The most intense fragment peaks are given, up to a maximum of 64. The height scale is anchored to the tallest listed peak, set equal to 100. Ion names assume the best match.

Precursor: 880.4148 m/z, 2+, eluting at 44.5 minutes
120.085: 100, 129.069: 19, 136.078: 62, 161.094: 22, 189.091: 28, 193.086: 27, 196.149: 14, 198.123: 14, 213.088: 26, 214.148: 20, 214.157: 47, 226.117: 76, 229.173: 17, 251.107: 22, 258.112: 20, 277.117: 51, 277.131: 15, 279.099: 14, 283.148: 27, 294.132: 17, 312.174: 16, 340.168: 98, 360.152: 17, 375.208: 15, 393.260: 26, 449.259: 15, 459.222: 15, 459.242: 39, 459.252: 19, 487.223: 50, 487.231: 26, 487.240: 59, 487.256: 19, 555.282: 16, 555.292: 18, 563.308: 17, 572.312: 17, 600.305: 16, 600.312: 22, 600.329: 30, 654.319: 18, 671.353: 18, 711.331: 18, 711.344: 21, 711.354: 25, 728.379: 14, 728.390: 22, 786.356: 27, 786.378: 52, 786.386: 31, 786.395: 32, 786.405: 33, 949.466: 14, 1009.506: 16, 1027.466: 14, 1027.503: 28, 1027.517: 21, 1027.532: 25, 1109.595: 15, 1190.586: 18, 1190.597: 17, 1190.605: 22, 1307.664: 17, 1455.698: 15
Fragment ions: y3 +TSS (294.132), b6 (728.379), b9 +IAD (1027.517), b10 +Y (1190.586), b4-H2O (449.259), b6-NH3 (711.344), b9-H2O (1009.506), a2 (214.157), Imm-Y (136.078)
Best match: QIPQNFIADYFETSS (0.90)
PTMs: none; Molecular formula: C80H114N18O27; Theoretical neutral mass: 1758.8101 Da; Precursor error: +2.8 ppm; Bonds covered: 4 of 14; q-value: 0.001; Neutral mass: 1758.815 Da

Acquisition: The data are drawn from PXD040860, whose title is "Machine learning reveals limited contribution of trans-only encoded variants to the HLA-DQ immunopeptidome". The sample analysed here came from Homo sapiens. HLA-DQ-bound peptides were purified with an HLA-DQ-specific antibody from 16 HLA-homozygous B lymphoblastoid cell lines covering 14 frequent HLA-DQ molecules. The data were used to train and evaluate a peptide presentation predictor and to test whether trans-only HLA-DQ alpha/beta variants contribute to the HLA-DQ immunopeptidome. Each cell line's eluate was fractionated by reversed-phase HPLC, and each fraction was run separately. Recorded for this sample: run type: fraction series; strain: IHW09063; material: HLA-homozygous B lymphoblastoid cells; medium: RPMI with 15% fetal bovine serum and sodium pyruvate; extract: HLA-DQ-bound peptides (SPVL3 antibody affinity eluate); fraction: RP-HPLC fraction 26. There was no protease digestion in this experiment. Run on TripleTOF 5600.